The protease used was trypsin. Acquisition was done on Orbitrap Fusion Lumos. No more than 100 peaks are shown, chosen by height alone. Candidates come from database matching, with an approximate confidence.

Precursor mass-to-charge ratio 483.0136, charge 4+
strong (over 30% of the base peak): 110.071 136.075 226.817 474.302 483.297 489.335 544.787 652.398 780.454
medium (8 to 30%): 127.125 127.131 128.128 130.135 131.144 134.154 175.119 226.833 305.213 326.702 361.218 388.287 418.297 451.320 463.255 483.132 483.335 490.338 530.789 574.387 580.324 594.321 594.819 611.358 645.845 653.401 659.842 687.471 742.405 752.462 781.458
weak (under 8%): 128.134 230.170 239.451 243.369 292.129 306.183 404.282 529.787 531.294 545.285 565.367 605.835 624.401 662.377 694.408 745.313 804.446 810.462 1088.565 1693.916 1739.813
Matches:
1. (tmtpro)-VDRYSYVMHLVSR (prob. 99%)
Elemental formula: C80[13C]7H138N22[15N]2O23S
Mass error: -0.5 ppm
Matched intensity: 36%
Bond coverage: 8 of 12
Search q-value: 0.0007
Matched peaks: 175.12 y1+, 361.22 y3+, 474.30 y4+, 611.36 y5+, 306.18 y5++, 742.41 y6+, 404.28 b1+, 463.26 b5++, 1088.57 b6+, 544.79 b6++, 594.32 b7++, 659.84 b8++, 110.07 Imm-H, 136.08 Imm-Y, 305.21 tag ion, 127.13 tag reporter, 127.13 tag reporter, 128.13 tag reporter, 128.13 tag reporter, 130.14 tag reporter, 131.14 tag reporter, 134.15 tag reporter, 545.29 b6++ isotope, 594.82 b7++ isotope